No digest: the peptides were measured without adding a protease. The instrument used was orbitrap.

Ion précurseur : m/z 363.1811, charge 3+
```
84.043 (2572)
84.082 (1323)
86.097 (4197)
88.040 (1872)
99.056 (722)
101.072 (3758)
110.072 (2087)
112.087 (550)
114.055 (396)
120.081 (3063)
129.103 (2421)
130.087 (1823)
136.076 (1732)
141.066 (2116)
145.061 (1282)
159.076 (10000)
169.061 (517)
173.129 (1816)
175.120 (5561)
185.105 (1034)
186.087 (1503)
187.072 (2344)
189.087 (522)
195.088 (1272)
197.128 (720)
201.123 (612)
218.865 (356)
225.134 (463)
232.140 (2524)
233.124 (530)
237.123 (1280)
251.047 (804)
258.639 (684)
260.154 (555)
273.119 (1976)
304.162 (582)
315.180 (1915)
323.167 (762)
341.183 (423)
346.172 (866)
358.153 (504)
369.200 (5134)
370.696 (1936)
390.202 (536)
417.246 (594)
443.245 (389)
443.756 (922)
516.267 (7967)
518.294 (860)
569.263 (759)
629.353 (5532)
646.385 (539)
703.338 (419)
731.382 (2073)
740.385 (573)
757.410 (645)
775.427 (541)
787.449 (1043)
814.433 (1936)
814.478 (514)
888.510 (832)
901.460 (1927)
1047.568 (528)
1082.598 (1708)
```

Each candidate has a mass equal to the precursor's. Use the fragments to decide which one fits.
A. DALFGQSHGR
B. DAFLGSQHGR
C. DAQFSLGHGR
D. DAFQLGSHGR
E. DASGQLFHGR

E, peptide DASGQLFHGR. Matching the b and y ions to the spectrum gives 6 for A, 6 for B, 6 for C, 6 for D and 12 for E.

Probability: 0.99
Peak assignments: y1 175.120 | y2 232.140 | y3 369.200 | y3 2+ 185.105 | y4 516.267 | y4 2+ 258.639 | y5 629.353 | y5 2+ 315.180 | y6 757.410 | y7 814.433 | y8 901.460 | b2 187.072 | y6-NH3 740.385 | y6-NH3 2+ 370.696 | b2-H2O 169.061 | a1 88.040 | a2 159.076 | SG internal 145.061 | GQ internal 186.087 | HG internal 195.088 | SGQ internal 273.119 | imm. Q-NH3 84.043 | imm. L/I 86.097 | imm. Q 101.072 | imm. H 110.072 | imm. R-NH3 112.087 | imm. F 120.081